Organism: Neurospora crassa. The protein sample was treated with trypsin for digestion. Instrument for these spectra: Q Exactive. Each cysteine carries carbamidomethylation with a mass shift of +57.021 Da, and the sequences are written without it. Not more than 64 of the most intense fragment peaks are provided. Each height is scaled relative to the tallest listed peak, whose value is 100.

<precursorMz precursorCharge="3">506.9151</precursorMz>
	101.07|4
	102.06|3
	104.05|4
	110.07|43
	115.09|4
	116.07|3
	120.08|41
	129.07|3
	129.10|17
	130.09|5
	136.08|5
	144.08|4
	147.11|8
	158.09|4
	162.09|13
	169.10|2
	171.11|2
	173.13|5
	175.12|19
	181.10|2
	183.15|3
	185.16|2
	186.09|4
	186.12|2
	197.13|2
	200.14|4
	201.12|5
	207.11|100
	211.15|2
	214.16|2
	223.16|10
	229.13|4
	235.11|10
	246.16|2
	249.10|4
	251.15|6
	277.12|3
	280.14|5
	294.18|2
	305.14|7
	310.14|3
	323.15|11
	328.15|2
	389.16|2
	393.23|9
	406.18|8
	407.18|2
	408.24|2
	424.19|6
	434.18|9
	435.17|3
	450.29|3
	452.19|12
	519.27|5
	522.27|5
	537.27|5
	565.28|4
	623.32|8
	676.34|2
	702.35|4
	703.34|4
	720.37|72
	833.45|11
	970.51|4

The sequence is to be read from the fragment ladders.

The precursor's neutral mass is 1517.723 Da, given m/z 506.9151 and charge 3+.

Beginning at water plus a proton (19.018), read the y ions from the C-terminus:
y1 175.12: +156.10 = R
y2 246.16: +71.04 = A
y3 393.23: +147.07 = F
y4 522.27: +129.04 = E
y5 623.32: +101.05 = T
y6 720.37: +97.05 = P
y7 833.45: +113.08 = L/I
y8 970.51: +137.06 = H
Subtracting the last y ion from MH+: 548.22 = an unread stretch

Result: (548.22 Da)HLPTEFAR, incomplete where a mass is shown. L = Leu or Ile.

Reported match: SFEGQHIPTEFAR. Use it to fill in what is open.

SFEGQ weighs 548.223, for the gap of 548.22.
Its calculated mass is 1517.726 Da, and the precursor gives 1517.723.

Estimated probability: 99%
Identified fragments: 175.12 y1; 246.16 y2; 393.23 y3; 522.27 y4; 623.32 y5; 720.37 y6; 833.45 y7; 970.51 y8; 235.11 b2; 158.09 y1-NH3; 229.13 y2-NH3; 702.35 y6-H2O; 703.34 y6-NH3; 207.11 a2; 183.15 IP-CO internal; 186.09 GQ internal; 211.15 IP internal; 223.16 HI-CO internal; 251.15 HI internal; 277.12 FE internal; 310.14 PTE-H2O internal; 323.15 GQH internal; 328.15 PTE internal; 452.19 EGQH internal; 101.07 imm(Q); 102.06 imm(E); 110.07 imm(H); 120.08 imm(F)